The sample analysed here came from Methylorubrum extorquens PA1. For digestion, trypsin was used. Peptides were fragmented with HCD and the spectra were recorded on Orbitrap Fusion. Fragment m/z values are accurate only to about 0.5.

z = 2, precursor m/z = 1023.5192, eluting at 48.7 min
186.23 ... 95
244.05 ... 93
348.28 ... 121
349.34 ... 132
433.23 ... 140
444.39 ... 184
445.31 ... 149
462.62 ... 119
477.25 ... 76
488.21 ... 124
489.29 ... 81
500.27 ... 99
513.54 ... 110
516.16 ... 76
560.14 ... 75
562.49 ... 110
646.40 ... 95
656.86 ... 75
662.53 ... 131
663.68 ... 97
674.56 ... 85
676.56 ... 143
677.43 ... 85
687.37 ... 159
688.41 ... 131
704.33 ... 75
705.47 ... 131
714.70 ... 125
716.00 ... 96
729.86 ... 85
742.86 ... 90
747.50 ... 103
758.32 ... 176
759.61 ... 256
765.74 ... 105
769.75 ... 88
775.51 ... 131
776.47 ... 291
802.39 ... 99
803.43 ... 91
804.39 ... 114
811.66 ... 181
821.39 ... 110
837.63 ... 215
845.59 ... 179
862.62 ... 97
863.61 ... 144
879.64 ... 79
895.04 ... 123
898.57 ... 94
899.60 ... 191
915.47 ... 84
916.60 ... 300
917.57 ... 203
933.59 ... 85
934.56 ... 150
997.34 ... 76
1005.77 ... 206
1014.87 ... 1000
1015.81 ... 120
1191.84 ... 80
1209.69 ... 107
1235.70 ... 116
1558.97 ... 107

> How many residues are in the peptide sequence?
17 residues long.

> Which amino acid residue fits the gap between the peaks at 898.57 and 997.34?
The observed gap, 98.77, agrees with the residue mass of valine (V), 99.07.

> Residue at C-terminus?
K (lysine).

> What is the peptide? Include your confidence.
EKTEWHSVVIYNDNLAK, firm, 99%

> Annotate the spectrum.
b4 at 488.21; y5 at 560.14; a5 at 646.40; y6 or b5 at 674.56; b6 at 811.66; y7 at 837.63; y15++ at 895.04; b7 at 898.57; y8-NH3 at 933.59; b8 at 997.34; precursor-H2O++ at 1014.87; b10-H2O at 1191.84; b10 at 1209.69; y11 at 1235.70; y13 at 1558.97

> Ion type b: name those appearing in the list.
b4, b6, b7, b8 and b10.

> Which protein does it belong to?
Single-stranded DNA-binding protein (ssb, A0A2N9AS97), residues 50 to 66; number of other genes with the same peptide: 1.